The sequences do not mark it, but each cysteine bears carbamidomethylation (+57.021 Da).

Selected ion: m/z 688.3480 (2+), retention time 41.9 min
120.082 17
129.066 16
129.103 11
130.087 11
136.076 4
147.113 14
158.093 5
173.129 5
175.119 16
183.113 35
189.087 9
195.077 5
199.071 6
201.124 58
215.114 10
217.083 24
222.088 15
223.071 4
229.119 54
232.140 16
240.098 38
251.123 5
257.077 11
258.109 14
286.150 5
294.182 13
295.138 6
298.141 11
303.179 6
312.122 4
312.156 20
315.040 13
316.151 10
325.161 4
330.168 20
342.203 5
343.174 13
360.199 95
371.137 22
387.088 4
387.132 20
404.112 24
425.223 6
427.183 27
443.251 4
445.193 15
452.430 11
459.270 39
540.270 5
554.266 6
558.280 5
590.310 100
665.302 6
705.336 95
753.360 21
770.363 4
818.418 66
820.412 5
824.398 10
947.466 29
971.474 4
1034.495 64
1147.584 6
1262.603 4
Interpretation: LDISELDMVGAGR 99%
Chemical formula: C57H98N16O21S; Calculated monoisotopic mass: 1374.6813 Da; Mass error: +0.1 ppm; Matched intensity: 68%; Bonds covered: 12 of 12; Protein match: Negative elongation factor A (NELFA, Q9H3P2); Location: 257-269; Neutral mass: 1374.681 Da; Order not shown by the fragments: none
What each peak is:
y1 175.119
y2 232.140
y3 303.179
y4 360.199
y5 459.270
y6 590.310
y7 705.336
y8 818.418
y9 947.466
y10 1034.495
y11 1147.584
y12 1262.603
b2 229.119
b3 342.203
b5 558.280
y1-NH3 158.093
y2-NH3 215.114
y3-NH3 286.150
y4-NH3 343.174
b5-H2O 540.270
a2 201.124
int GA 129.066
int SE-CO 189.087
int SE-H2O 199.071
int SE 217.083
int DIS-H2O 298.141
int ISE-H2O 312.156
int DIS 316.151
int ISE 330.168
int ISEL 443.251
int DISE 445.193
Looks chimeric with: NLSLTREQM(ox)FAAQEMFK, 3+, precursor 687.34. Ions: y1 147.113, y2 294.182, y3 425.223, y4 554.266, y6 753.360, y7 824.398

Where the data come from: Species of origin: Homo sapiens. Fragmentation was carried out by HCD.